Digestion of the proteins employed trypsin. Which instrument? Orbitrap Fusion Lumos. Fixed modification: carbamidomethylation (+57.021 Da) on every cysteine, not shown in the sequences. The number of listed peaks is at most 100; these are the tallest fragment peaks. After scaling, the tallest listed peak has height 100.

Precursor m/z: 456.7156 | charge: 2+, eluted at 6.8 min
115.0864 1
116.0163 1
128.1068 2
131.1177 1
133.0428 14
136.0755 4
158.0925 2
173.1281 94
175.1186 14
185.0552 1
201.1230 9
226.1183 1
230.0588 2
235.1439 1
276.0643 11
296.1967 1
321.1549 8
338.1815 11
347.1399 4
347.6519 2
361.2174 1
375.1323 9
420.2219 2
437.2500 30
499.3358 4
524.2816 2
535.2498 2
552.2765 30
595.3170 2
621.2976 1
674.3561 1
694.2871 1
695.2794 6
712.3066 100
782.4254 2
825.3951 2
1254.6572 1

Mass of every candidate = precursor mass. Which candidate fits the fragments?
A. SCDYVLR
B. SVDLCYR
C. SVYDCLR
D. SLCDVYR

D fits best. Per candidate, the matched b and y ions number 2 for A, 3 for B, 2 for C and 7 for D.

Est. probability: 0.99
Fragment ions: 133.0428 = imm C(cam), 136.0755 = imm Y, 158.0925 = y1-NH3, 173.1281 = a2, 175.1186 = y1, 201.1230 = b2, 276.0643 = internal CD, 321.1549 = y2-NH3, 338.1815 = y2, 347.6519 = y5-H2O^2, 375.1323 = internal CDV, 420.2219 = y3-NH3, 437.2500 = y3, 535.2498 = y4-NH3, 552.2765 = y4, 695.2794 = y5-NH3, 712.3066 = y5, 825.3951 = y6